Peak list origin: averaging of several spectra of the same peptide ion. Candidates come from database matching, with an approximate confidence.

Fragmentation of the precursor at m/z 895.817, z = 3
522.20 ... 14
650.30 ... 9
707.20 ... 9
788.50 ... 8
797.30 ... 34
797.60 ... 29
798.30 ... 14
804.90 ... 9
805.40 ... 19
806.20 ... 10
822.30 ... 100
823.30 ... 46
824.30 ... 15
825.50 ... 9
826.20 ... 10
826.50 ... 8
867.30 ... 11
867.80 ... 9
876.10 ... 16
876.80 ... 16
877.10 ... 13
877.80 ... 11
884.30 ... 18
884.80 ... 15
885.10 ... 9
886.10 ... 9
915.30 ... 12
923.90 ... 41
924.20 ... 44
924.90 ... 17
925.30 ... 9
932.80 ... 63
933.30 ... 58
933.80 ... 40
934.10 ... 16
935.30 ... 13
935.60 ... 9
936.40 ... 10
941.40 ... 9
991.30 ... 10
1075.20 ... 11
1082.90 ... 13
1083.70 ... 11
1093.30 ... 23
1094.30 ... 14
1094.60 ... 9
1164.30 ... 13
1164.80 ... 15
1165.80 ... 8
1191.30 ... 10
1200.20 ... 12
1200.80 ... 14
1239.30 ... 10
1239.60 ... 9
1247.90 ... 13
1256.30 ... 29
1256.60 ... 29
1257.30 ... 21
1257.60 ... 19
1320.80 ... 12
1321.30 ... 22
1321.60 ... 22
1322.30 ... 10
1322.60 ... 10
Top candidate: IIAHVDGVPVLTSQYGTLNGQYALR
Confidence in the match: 90%
Modifications: none | Formula: C121H193N33O36 | Monoisotopic mass: 2684.4286 Da | Explained intensity: 23% | Backbone bonds with an ion: 9 of 24 | Source protein: Flagellar motor switch protein FliM (fliM, P06974) | Organism: Escherichia coli | Residues whose order the peaks leave open: I1-V8, P9-Y15, N19-G20, A23-L24
Explained peaks: y4 (522.20); y5 (650.30); y6 or b14-H2O^2+ (707.20); b15^2+ (797.30); b8 (805.40); b16^2+ (826.20); b17^2+ (876.80); b18-H2O^2+ (924.20); b18^2+ (932.80); b21^2+ (1082.90); b22^2+ (1164.30); b24^2+ (1256.30)

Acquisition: Sample organism: Escherichia coli. Which fragmentation method? CID. Fragments were measured at unit resolution, so match them within 0.5 m/z.